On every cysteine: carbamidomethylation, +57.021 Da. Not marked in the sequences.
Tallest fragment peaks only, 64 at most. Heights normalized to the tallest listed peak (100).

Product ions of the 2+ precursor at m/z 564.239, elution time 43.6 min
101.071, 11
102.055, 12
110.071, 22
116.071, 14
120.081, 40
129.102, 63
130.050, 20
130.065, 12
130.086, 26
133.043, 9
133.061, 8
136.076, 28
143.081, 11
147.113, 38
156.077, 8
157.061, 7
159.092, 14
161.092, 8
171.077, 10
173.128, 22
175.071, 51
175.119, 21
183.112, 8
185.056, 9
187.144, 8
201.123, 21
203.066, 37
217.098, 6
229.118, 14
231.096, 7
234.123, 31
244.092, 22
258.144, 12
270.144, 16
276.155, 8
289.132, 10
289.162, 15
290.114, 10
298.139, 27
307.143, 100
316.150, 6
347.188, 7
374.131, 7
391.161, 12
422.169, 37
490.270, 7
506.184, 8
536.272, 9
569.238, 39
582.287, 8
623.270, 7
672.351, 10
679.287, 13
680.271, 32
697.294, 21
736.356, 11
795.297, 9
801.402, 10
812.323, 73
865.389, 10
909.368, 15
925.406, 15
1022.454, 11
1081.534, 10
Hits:
- DSLDQFDCK (prob. 0.99)
Modifications: only the fixed ones
Intensity explained: 65%
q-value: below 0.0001
Protein: Exportin-5 (XPO5, Q9HAV4)
Precursor neutral mass: 1126.463 Da
Matched peaks: {"307.143": "y2+", "812.323": "y6+", "129.102": "y1-H2O+", "175.071": "a2+", "120.081": "Imm-F", "569.238": "y4+", "147.113": "y1+", "203.066": "b2+", "422.169": "y3+", "680.271": "y5-NH3+", "298.139": "b3-H2O+", "130.086": "y1-NH3+", "244.092": "int. DQ", "173.128": "int. SL-CO", "697.294": "y5+", "201.123": "int. SL", "925.406": "y7+", "229.118": "int. LD", "679.287": "y5-H2O+", "391.161": "int. DQF", "101.071": "Imm-Q", "289.132": "y2-H2O+", "290.114": "y2-NH3+", "795.297": "y6-NH3+", "133.043": "Imm-C(cam)", "185.056": "b2-H2O+", "183.112": "int. SL-H2O", "506.184": "int. DQFD", "316.150": "b3+"}

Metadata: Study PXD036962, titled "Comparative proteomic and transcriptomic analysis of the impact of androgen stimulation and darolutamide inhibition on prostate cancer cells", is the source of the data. Material from Homo sapiens was analysed. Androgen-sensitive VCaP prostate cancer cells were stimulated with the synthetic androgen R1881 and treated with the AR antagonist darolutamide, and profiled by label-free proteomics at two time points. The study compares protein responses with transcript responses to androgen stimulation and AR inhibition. The sample: strain: VCaP; material: prostate cancer cell line. Digestion of the proteins employed trypsin. The instrument was Q Exactive Plus, and the fragmentation method was HCD.